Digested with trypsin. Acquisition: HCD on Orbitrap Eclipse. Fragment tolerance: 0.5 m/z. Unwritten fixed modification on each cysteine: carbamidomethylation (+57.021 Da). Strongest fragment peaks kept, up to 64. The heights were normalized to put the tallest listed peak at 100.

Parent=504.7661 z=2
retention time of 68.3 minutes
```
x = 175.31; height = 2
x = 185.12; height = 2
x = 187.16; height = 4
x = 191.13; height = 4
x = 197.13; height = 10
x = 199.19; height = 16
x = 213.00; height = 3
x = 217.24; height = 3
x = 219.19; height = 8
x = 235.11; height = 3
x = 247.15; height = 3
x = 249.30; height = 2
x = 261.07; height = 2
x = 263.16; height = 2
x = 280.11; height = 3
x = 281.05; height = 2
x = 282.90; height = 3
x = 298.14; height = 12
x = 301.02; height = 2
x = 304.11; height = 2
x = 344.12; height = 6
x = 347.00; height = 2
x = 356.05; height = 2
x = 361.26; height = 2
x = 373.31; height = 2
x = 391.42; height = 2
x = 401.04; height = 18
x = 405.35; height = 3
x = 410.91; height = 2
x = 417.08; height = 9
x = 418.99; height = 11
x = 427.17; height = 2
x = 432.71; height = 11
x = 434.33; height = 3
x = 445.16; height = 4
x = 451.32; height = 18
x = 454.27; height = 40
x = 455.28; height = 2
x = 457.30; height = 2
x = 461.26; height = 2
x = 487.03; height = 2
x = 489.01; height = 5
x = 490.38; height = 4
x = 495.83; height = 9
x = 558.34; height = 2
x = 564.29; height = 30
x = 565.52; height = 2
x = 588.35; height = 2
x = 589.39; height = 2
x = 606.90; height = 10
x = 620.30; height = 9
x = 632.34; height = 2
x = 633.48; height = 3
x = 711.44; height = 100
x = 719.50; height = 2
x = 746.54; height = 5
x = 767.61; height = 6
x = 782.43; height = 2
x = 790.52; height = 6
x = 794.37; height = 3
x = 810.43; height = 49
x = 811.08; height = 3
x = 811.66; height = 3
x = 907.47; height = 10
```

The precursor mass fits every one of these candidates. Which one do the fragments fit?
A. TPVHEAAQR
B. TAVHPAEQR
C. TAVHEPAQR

The answer is TPVHEAAQR, option A.

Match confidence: high, 90%
Identified fragments: 711.44 [y6], 810.43 [y7], 454.27 [y8++], 564.29 [b5], 199.19 [b2], 298.14 [b3], 907.47 [y8], 495.83 [prec-H2O++], 280.11 [b3-H2O]